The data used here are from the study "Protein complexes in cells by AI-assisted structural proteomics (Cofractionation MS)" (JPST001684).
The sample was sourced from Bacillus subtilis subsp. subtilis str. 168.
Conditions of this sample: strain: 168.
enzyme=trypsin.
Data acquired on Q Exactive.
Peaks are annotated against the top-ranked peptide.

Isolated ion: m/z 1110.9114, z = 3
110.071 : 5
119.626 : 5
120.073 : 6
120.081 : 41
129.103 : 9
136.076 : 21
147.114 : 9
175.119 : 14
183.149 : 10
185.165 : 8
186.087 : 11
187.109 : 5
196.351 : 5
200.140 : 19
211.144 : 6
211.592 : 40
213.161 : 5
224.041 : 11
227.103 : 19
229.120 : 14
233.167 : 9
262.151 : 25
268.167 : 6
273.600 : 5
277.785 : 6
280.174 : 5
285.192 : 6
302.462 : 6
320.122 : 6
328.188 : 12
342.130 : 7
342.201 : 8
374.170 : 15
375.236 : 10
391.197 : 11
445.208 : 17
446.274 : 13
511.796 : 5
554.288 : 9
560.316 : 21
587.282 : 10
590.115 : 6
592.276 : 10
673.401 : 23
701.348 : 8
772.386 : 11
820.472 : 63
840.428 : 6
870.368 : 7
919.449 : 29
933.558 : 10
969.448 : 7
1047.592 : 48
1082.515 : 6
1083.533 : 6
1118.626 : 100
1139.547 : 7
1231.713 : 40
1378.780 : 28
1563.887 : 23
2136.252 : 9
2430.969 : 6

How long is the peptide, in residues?
Residues: 30.

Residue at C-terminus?
Arginine, symbol R.

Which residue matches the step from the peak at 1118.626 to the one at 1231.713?
The separation is 113.087, consistent with leucine or isoleucine (L/I) at residue mass 113.084.

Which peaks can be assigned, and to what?
175.119 -> y1 +R, 262.151 -> y2 +S, 375.236 -> y3 +L, 446.274 -> y4 +A, 560.316 -> y5 +N, 673.401 -> y6 +L, 820.472 -> y7 +F, 933.558 -> y8 +L, 1047.592 -> y9 +N, 1118.626 -> y10 +A, 1231.713 -> y11 +I, 1378.780 -> y12 +F, 1563.887 -> y14 +GQ, 213.161 -> b2 +VI, 328.188 -> b3 +D, 554.288 -> b5 +PE, 701.348 -> b6 +F, 772.386 -> b7 +A, 919.449 -> b8 +F, 1082.515 -> b9 +Y, 1139.547 -> b10 +G, 185.165 -> a2, 183.149 -> int. PI-CO, 186.087 -> int. GQ, 211.144 -> int. PI, 227.103 -> int. PE, 229.120 -> int. ID, 268.167 -> int. GPI, 320.122 -> int. GFD, 342.130 -> int. DPE, 374.170 -> int. PEF, 445.208 -> int. PEFA, 592.276 -> int. PEFAF, 120.081 -> F immonium, 136.076 -> Y immonium

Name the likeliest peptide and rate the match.
VIDPEFAFYGPIGFDVGQFIANLFLNALSR - confident

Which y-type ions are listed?
y1, y2, y3, y4, y5, y6, y7, y8, y9, y10, y11, y12 and y14.

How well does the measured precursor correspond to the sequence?
Computed m/z 1110.9114, giving 0.0 ppm error.

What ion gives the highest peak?
m/z 1118.626: y10, the last 10 residues (ANLFLNALSR), charge 1+.